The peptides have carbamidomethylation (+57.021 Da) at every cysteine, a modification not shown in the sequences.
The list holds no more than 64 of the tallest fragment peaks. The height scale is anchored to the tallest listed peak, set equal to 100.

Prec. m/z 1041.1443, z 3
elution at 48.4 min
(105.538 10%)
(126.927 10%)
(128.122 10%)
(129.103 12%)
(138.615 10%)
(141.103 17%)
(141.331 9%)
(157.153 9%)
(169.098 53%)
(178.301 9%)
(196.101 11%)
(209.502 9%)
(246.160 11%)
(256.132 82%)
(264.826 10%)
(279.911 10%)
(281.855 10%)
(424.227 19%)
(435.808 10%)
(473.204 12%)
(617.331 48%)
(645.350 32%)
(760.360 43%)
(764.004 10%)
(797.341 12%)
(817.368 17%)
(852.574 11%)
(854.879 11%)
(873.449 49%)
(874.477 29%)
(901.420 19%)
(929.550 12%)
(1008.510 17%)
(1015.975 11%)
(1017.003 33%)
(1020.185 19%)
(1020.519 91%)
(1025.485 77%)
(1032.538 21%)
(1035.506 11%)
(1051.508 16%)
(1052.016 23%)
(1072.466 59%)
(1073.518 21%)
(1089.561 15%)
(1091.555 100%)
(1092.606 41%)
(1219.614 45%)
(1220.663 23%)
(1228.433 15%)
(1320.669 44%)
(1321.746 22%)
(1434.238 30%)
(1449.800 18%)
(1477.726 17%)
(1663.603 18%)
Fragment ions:
141.103: a2
169.098: b2
246.160: y2
256.132: b3
424.227: b5
473.204: internal PPYD
760.360: y7
797.341: b8
873.449: y8
1020.519: y9
1025.485: y18++
1072.466: b10
1091.555: y10
1219.614: y11
1320.669: y12
Hits:
1. PASPAEEDKM(ox)PPYDEQTQAFIDAAQEAR, very likely
Chemical formula: C133H201N35O50S; Calculated mass: 3120.3982 Da; Backbone bonds with an ion: 12 of 27; Source protein: Glucosidase 2 subunit beta (PRKCSH, P14314); Species: Homo sapiens

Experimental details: The material is from Homo sapiens. Fragmented by HCD.